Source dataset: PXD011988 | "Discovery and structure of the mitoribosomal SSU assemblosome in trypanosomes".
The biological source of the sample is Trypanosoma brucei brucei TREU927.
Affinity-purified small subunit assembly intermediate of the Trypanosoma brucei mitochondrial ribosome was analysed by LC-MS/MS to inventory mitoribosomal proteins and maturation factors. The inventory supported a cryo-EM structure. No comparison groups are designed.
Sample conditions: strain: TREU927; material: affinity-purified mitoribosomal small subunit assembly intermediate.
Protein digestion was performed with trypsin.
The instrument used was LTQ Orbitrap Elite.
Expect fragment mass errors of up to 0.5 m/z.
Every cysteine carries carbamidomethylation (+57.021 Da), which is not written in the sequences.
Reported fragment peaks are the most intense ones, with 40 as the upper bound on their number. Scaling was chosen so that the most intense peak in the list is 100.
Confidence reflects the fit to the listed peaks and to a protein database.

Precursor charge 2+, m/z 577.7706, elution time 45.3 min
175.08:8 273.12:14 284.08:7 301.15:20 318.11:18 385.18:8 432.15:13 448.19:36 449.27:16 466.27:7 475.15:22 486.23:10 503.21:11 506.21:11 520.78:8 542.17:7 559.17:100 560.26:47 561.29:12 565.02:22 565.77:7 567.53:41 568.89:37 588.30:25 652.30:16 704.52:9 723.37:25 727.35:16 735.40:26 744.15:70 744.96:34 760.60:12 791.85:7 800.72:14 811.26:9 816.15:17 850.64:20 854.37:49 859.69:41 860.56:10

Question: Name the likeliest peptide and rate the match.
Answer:
1) NWMAYLDNK (98%)

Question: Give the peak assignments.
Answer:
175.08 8 none
273.12 14 a2
284.08 7 b2-NH3
301.15 20 b2
318.11 18 none
385.18 8 none
432.15 13 b3
448.19 36 none
449.27 16 none
466.27 7 none
475.15 22 a4
486.23 10 b4-NH3
503.21 11 b4
506.21 11 none
520.78 8 y8^2+
542.17 7 none
559.17 100 none
560.26 47 none
561.29 12 none
565.02 22 none
565.77 7 none
567.53 41 none
568.89 37 prec-H2O^2+
588.30 25 none
652.30 16 y5
704.52 9 none
723.37 25 y6
727.35 16 none
735.40 26 none
744.15 70 none
744.96 34 none
760.60 12 none
791.85 7 none
800.72 14 none
811.26 9 none
816.15 17 none
850.64 20 none
854.37 49 y7
859.69 41 none
860.56 10 none

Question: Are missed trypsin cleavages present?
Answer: No missed cleavages.

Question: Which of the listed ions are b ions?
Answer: b2, b3 and b4.